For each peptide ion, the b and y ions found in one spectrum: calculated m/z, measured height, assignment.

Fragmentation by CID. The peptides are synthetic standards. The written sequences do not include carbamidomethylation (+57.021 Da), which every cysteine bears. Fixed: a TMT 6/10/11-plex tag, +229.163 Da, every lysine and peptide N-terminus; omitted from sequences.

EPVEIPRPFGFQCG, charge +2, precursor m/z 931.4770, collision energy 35
359.213/49 b(1)+|456.266/6 b(2)+
525.811/1 b(7)++|555.334/8 b(3)+
589.792/3 y(10)++|647.871/2 b(9)++
676.382/2 b(10)++|684.377/44 b(4)+
703.848/3 y(12)++|715.287/3 y(6)+
749.916/2 b(11)++|752.374/11 y(13)++
797.461/28 b(5)+|812.340/11 y(7)+
813.946/7 b(12)++|893.961/12 b(13)++
894.513/3 b(6)+|968.441/3 y(8)+
1050.615/5 b(7)+|1065.493/47 y(9)+
1178.578/35 y(10)+|1307.620/11 y(11)+
1406.688/4 y(12)+|1503.741/100 y(13)+

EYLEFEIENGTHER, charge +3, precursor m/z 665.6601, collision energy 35
221.114/3 y(3)++|271.638/1 y(4)++
300.148/3 y(5)++|304.162/8 y(2)+
357.170/11 y(6)++|359.213/6 b(1)+
421.691/1 y(7)++|441.220/15 y(3)+
478.233/23 y(8)++|522.276/8 b(2)+
542.268/15 y(4)+|599.290/38 y(5)+
616.289/20 y(10)++|635.360/28 b(3)+
680.810/3 y(11)++|713.333/56 y(6)+
737.352/3 y(12)++|764.403/100 b(4)+
818.884/13 y(13)++|842.375/72 y(7)+
846.409/11 b(12)++|910.931/28 b(13)++
911.471/59 b(5)+|955.459/24 y(8)+
1040.514/75 b(6)+|1084.502/6 y(9)+
1153.598/10 b(7)+|1231.570/1 y(10)+
1282.641/6 b(8)+

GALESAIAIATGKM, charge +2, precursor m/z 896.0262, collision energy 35
287.192/5 b(1)+|358.229/22 b(2)+
471.313/20 b(3)+|507.316/11 y(2)+
564.338/28 y(3)+|600.355/49 b(4)+
660.873/1 y(11)++|665.385/49 y(4)+
687.387/35 b(5)+|717.415/3 y(12)++
736.422/100 y(5)+|752.934/5 y(13)++
758.425/76 b(6)+|821.501/68 b(13)++
849.507/51 y(6)+|871.509/82 b(7)+
920.544/82 y(7)+|942.546/86 b(8)+
1033.628/42 y(8)+|1055.630/59 b(9)+
1104.665/22 y(9)+|1126.667/30 b(10)+
1191.697/50 y(10)+|1227.715/12 b(11)+
1284.736/5 b(12)+|1320.740/18 y(11)+
1433.823/12 y(12)+|1504.861/3 y(13)+

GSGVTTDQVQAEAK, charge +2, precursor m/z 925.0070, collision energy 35
287.192/4 b(1)+|374.224/6 b(2)+
376.276/55 y(1)+|431.245/9 b(3)+
447.313/30 y(2)+|530.314/19 b(4)+
576.355/12 y(3)+|609.830/6 y(9)++
631.361/18 b(5)+|647.393/35 y(4)+
660.354/8 y(10)++|709.888/13 y(11)++
732.409/19 b(6)+|738.399/8 y(12)++
775.451/30 y(5)+|781.915/14 y(13)++
847.436/100 b(7)+|874.520/33 y(6)+
975.494/16 b(8)+|1002.578/51 y(7)+
1074.563/14 b(9)+|1117.605/19 y(8)+
1202.621/21 b(10)+|1218.653/6 y(9)+
1273.659/6 b(11)+|1319.700/21 y(10)+
1402.701/16 b(12)+|1418.769/9 y(11)+
1473.738/28 b(13)+|1475.790/14 y(12)+
1562.822/3 y(13)+

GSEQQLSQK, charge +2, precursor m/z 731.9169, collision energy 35
287.192/10 b(1)+|352.729/3 y(4)++
374.224/14 b(2)+|376.276/57 y(1)+
416.758/1 y(5)++|503.266/59 b(3)+
504.334/47 y(2)+|545.309/3 y(7)++
588.825/5 y(8)++|591.366/100 y(3)+
631.325/51 b(4)+|704.450/68 y(4)+
759.383/77 b(5)+|832.509/32 y(5)+
872.468/70 b(6)+|959.500/35 b(7)+
960.568/62 y(6)+|1087.558/35 b(8)+
1089.610/17 y(7)+|1176.642/13 y(8)+

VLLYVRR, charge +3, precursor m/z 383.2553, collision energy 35
175.119/45 y(1)+|215.648/9 y(3)++
297.180/18 y(4)++|329.239/12 b(1)+
331.220/13 y(2)+|353.722/2 y(5)++
410.264/5 y(6)++|430.288/17 y(3)+
442.323/47 b(2)+|487.323/100 b(6)++
555.407/45 b(3)+|593.352/7 y(4)+
718.470/6 b(4)+|817.539/4 b(5)+
819.520/7 y(6)+

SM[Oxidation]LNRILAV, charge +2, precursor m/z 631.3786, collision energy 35
343.221/25 y(6)++|424.237/25 b(5)++
537.321/75 b(7)++|572.839/100 b(8)++

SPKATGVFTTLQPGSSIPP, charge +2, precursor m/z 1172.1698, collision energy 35
654.346/3 y(7)+|781.471/2 b(11)++
782.404/2 y(8)+|842.550/2 b(4)+
845.501/63 b(12)++|894.027/1 b(13)++
895.488/3 y(9)+|922.538/2 b(14)++
943.598/2 b(5)+|966.054/17 b(15)++
1000.619/15 b(6)+|1009.570/23 b(16)++
1014.072/1 y(18)++|1066.112/100 b(17)++
1099.688/4 b(7)+|1114.638/7 b(18)++
1246.756/2 b(8)+|1347.804/2 b(9)+
1448.851/2 b(10)+|1561.935/3 b(11)+
1689.994/14 b(12)+

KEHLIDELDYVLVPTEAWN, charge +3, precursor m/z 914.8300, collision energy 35
597.866/3 b(6)++|662.387/2 b(7)++
717.320/61 y(6)+|718.929/7 b(8)++
776.443/26 b(9)++|816.389/6 y(7)+
857.974/27 b(10)++|929.473/2 y(8)+
964.051/100 b(12)++|1013.585/37 b(13)++
1014.010/87 y(17)++|1177.156/3 b(16)++
1194.725/2 b(6)+|1212.675/13 b(17)++